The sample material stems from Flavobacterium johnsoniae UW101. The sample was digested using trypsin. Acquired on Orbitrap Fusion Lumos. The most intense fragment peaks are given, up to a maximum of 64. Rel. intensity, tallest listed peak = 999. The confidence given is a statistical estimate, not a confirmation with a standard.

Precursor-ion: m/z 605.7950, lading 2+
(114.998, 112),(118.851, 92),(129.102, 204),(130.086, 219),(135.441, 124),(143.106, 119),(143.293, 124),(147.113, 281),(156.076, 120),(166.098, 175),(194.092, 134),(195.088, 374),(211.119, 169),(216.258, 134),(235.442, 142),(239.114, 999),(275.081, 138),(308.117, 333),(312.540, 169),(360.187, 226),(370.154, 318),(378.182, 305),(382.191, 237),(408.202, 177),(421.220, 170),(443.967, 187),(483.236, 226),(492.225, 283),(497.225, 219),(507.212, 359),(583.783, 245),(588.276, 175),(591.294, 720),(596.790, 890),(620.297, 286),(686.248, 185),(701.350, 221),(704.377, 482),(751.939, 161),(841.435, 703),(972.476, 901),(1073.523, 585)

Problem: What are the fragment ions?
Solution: {"y1": 147.113, "y3": 378.182, "y4": 492.225, "y5": 591.294, "y6": 704.377, "y7": 841.435, "y7++": 421.220, "y8": 972.476, "y9": 1073.523, "b2": 239.114, "b3": 370.154, "b4": 507.212, "b5": 620.297, "b6++": 360.187, "b8++": 497.225, "y1-H2O": 129.102, "y1-NH3": 130.086, "b6-H2O": 701.350, "b7-H2O++": 408.202, "a2": 211.119, "precursor-H2O++": 596.790, "internal-NC(cam)": 275.081, "internal-MHI": 382.191, "internal-TMHI": 483.236}

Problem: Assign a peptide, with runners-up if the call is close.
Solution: HTMHIVNC(cam)AK (secure)

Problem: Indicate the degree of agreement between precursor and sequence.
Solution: The calculated value is m/z 605.7946, and the resulting error is +0.6 ppm.

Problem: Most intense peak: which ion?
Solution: The signal at m/z 239.114 corresponds to b2, namely the first 2 residues (HT), charge 1+.

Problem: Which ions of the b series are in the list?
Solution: b2, b3, b4, b5, b6 and b8.

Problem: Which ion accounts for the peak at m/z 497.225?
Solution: m/z 497.225 is labelled b8++, which refers to the first 8 residues (HTMHIVNC), charge 2+.